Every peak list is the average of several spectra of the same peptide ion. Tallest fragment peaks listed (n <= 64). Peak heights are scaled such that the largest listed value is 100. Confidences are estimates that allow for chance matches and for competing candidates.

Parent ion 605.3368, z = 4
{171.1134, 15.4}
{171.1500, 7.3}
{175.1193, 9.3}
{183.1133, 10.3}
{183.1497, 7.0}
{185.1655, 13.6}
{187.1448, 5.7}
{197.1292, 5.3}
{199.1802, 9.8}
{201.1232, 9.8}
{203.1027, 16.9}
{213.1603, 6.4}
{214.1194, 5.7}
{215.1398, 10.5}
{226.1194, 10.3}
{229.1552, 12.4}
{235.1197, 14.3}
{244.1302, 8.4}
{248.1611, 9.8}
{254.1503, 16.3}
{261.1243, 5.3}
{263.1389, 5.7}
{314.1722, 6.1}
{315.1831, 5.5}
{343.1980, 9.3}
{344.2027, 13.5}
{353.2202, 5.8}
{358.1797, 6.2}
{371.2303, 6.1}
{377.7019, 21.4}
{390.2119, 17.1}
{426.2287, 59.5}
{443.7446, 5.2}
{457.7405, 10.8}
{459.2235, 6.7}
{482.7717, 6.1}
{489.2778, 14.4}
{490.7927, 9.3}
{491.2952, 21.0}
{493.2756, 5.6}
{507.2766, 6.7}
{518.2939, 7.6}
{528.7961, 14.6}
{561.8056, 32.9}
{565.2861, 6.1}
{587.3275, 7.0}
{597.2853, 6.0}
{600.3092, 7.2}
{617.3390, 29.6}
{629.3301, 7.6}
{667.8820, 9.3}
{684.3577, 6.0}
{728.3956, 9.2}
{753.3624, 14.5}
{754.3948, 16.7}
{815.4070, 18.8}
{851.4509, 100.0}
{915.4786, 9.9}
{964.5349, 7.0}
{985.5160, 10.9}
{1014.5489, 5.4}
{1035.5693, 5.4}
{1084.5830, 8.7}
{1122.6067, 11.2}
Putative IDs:
- AVWKKEDGAVVISALPHQVSGAR	99%
Modifications: none
Elemental formula: C108H176N32O31
Theoretical neutral mass: 2417.3179 Da
Source protein: DNA topoisomerase 4 subunit A (parC, P0AFI2)
Location: 243-265
Annotated peaks: 851.4509 (y8), 426.2287 (y8²⁺), 561.8056 (y11²⁺), 617.3390 (y6), 377.7019 (y7²⁺), 390.2119 (y4), 754.3948 (y7), 171.1134 (b2), 489.2778 (y5), 235.1197 (internal PH), 185.1655 (internal VI-CO), 1122.6067 (y11), 985.5160 (b9), 457.7405 (b8²⁺), 183.1133 (internal IS-H2O), 226.1194 (internal VSG-H2O), 201.1232 (internal IS), 175.1193 (y1), 667.8820 (y13²⁺), 1084.5830 (b10), 244.1302 (internal VSG), 518.2939 (y10²⁺), 600.3092 (y6-NH3), 964.5349 (y9), 213.1603 (internal VI), 371.2303 (internal VISA), 482.7717 (y9²⁺), 315.1831 (internal WK), 1035.5693 (y10)

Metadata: The sample was taken from Escherichia coli. Which fragmentation method? HCD.